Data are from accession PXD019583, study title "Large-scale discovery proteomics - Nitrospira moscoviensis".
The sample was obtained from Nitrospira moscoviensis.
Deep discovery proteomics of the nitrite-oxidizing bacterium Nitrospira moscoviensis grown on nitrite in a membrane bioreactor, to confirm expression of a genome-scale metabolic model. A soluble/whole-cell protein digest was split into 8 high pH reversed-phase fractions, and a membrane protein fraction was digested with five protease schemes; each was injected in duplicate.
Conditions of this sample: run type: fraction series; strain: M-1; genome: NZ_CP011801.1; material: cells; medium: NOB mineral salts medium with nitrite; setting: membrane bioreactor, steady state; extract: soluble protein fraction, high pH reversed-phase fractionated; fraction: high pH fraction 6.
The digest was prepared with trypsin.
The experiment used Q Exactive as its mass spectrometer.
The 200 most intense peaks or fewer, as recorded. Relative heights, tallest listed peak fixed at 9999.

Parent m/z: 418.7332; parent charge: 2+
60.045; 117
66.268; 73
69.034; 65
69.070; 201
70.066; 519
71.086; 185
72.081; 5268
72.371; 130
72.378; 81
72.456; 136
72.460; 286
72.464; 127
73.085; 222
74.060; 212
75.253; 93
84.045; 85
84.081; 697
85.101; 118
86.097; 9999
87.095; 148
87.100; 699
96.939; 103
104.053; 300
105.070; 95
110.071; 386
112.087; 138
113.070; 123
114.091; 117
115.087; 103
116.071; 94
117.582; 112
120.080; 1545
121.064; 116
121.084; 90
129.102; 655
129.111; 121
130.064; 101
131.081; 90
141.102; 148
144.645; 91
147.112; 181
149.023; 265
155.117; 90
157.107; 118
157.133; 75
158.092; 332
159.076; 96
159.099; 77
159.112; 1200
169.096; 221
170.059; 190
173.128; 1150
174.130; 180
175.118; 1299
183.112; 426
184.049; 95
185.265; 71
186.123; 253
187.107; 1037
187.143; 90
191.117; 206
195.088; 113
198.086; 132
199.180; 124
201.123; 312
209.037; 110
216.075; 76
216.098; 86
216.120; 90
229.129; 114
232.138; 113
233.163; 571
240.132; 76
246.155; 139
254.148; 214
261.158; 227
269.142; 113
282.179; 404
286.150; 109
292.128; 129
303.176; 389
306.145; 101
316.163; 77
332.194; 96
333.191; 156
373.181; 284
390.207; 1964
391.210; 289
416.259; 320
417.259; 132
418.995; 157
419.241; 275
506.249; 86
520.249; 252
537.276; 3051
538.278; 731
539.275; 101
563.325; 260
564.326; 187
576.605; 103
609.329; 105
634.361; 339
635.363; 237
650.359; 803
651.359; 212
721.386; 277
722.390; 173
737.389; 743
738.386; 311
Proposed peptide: VSIFGSAR, almost certain, 99%
PTMs: none
Chemical formula: C37H61N11O11
Calculated monoisotopic mass: 835.4552 Da
Share of listed intensity explained: 70%
Cleavages seen: 6 of 7
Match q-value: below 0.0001
Observed mass: 835.452 Da
Order taken from the database: G5-S6
Peak annotations: 175.118 y_1, 246.155 y_2, 390.207 y_4, 537.276 y_5, 269.142 y_5++, 650.359 y_6, 737.389 y_7, 187.107 b_2, 157.107 y_1-H2O, 158.092 y_1-NH3, 229.129 y_2-NH3, 316.163 y_3-NH3, 373.181 y_4-NH3, 520.249 y_5-NH3, 169.096 b_2-H2O, 282.179 b_3-H2O, 159.112 a_2, 131.081 internal SA-CO, 159.076 internal SA, 198.086 internal GSA-H2O, 216.098 internal GSA, 233.163 internal IF-CO, 261.158 internal IF, 292.128 internal FGS, 60.045 immonium S, 72.081 immonium V, 86.097 immonium L/I, 112.087 immonium R-NH3, 120.080 immonium F, 129.111 immonium R, 87.100 immonium L/I M+1, 121.084 immonium F M+1, 391.210 y_4 M+1, 538.278 y_5 M+1, 651.359 y_6 M+1, 738.386 y_7 M+1
Further peaks fit a co-eluting peptide: LSAFIAGR, 2+, precursor 417.74. Ions: 201.123 b_2, 232.138 y_2, 303.176 y_3, 416.259 y_4, 563.325 y_5, 634.361 y_6